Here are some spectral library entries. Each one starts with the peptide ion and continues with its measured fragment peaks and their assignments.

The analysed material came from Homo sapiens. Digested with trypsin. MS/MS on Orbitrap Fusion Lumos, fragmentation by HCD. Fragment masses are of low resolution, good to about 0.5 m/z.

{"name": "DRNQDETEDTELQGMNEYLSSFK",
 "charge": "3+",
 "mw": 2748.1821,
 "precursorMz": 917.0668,
 "moz": [1447.6, 1446.7, 1418.6, 1335.5, 1334.6, 1333.6, 1315.4, 1306.5, 1305.5, 1303.6, 1287.6, 1286.5, 1204.5, 1188.4, 1187.5, 1186.4, 1179.4, 1177.5, 1176.5, 1175.5, 1118.6, 1104.4, 1103.4, 990.3, 989.4, 988.5, 987.4, 873.3, 860.3, 859.4, 758.3, 744.3, 692.3, 658.2, 630.2, 629.2, 603.2, 581.5, 581.2, 544.1, 543.3, 514.1, 469.3, 468.3, 429.2, 407.2, 389.4, 381.2, 346.0, 328.1, 315.1, 294.1, 245.0, 244.1, 242.1, 240.0, 231.0, 227.0, 226.1, 217.1, 213.0, 199.1, 197.0, 185.1],
 "int": [24, 21, 17, 26, 73, 92, 16, 28, 45, 28, 16, 32, 18, 17, 18, 24, 18, 36, 62, 98, 17, 44, 77, 17, 34, 100, 35, 21, 22, 34, 52, 28, 16, 21, 18, 43, 17, 22, 27, 17, 46, 29, 28, 88, 24, 27, 19, 24, 29, 32, 16, 36, 16, 34, 24, 16, 38, 18, 23, 22, 28, 26, 19, 24],
 "ion": ["b12 isotope", "b12", "", "", "b11 isotope", "b11", "", "", "", "y11", "", "", "b10", "", "b10-H2O isotope", "b10-H2O", "", "", "y10 isotope", "y10", "y9 or y19^2", "b9 isotope", "b9", "", "b8 isotope", "b8", "y8", "", "b7 isotope", "b7", "b6", "y6", "", "b11-H2O^2", "b5 isotope", "b5", "", "", "", "", "", "b4", "y4 isotope", "y4", "", "", "", "y3", "", "", "b5^2", "y2", "", "a2", "", "", "", "", "", "", "", "", "", ""]}
Certainty: 0.99